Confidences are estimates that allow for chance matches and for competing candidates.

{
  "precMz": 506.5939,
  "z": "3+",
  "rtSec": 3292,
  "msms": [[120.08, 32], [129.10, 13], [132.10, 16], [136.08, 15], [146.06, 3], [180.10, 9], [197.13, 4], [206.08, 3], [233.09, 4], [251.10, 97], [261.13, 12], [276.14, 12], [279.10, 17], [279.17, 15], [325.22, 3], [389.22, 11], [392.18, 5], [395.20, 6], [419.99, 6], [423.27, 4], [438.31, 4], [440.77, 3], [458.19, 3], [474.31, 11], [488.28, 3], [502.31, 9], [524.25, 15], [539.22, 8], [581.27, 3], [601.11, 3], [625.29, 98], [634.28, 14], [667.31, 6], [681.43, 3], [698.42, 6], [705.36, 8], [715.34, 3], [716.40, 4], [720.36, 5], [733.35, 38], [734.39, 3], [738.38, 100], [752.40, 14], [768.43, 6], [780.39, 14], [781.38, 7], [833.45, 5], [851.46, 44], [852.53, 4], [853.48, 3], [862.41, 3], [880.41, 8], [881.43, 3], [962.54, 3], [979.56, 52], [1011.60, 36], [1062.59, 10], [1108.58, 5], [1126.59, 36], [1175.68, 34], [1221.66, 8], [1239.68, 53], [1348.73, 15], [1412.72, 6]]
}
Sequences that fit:
  DYLM(+15.99)KILTERGY [0.99]
Mods: oxidation on M4
Theoretical neutral mass: 1516.7596 Da
Matched intensity: 69%
Neutral mass: 1516.760 Da
Ions assigned: 136.08 -> immonium Y; 251.10 -> a2; 261.13 -> LM(+15.99) internal; 276.14 -> M(+15.99)K internal; 279.10 -> b2; 389.22 -> LM(+15.99)K internal; 392.18 -> b3; 395.20 -> y3; 502.31 -> LM(+15.99)KI internal; 524.25 -> y4; 539.22 -> b4; 625.29 -> y5; 667.31 -> b5; 716.40 -> b6-CH4SO; 720.36 -> y6-H2O; 738.38 -> y6; 752.40 -> a6; 780.39 -> b6; 833.45 -> y7-H2O; 851.46 -> y7; 962.54 -> y8-NH3; 979.56 -> y8; 1062.59 -> y9-CH4SO; 1108.58 -> y9-H2O; 1126.59 -> y9; 1175.68 -> y10-CH4SO; 1221.66 -> y10-H2O; 1239.68 -> y10

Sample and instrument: Source species: Homo sapiens. Sample details: strain: C1R.B*07:02; material: B-lymphoblastoid cells; genotype: transfected with HLA-B*07:02; treatment: uninfected; extract: HLA class I peptides immunopurified with W6/32 antibody; fraction: pool 6. Protease digestion: not performed. Acquisition was done on Q Exactive.